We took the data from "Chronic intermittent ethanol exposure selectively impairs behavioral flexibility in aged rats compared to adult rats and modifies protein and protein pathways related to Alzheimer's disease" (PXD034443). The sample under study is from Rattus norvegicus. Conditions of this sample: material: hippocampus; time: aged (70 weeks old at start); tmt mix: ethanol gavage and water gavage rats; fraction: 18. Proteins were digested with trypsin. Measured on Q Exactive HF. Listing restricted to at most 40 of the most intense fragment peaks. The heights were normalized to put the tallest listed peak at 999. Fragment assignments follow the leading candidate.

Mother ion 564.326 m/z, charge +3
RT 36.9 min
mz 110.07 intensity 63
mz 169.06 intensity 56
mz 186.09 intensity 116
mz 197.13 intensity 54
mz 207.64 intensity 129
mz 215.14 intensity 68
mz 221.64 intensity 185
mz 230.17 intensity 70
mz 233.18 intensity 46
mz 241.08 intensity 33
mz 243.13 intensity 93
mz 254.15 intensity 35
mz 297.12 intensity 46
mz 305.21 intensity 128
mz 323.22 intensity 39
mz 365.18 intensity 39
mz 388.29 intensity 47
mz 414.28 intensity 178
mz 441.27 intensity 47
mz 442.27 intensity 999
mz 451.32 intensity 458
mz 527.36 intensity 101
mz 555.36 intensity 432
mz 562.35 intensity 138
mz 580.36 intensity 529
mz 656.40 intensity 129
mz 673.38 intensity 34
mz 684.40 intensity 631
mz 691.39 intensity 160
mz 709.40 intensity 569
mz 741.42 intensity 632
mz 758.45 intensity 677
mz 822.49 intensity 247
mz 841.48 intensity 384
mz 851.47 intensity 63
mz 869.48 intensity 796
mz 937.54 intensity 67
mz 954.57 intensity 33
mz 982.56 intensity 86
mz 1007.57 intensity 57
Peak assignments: 442.27: b1, 869.48: b5, 741.42: b4, 684.40: b3, 709.40: y3, 580.36: y2, 451.32: y1, 555.36: b2, 841.48: a5, 822.49: y4, 221.64: b1++, 414.28: a1, 691.39: y3-H2O, 562.35: y2-H2O, 656.40: a3, 305.21: whole tag, 186.09: GQ internal, 527.36: a2, 243.13: LE internal, 982.56: b6, 215.14: LE-CO internal, 110.07: imm H, 851.47: b5-H2O, 1007.57: y6, 954.57: a6
Top hit: (+304.21)-HLEGQLEEK(+304.21)
ID confidence: very strong
Modifications: a TMTpro tag on the N-terminus and a TMTpro tag on K9
Calculated mass: 1689.9547 Da
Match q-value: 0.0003
From protein: PTPRF interacting protein alpha 2 (Ppfia2, A0A8I6AM56)
Position in protein: 440-448
Taxon: Rattus norvegicus
Measured neutral mass: 1689.956 Da
Residues whose order the peaks leave open: none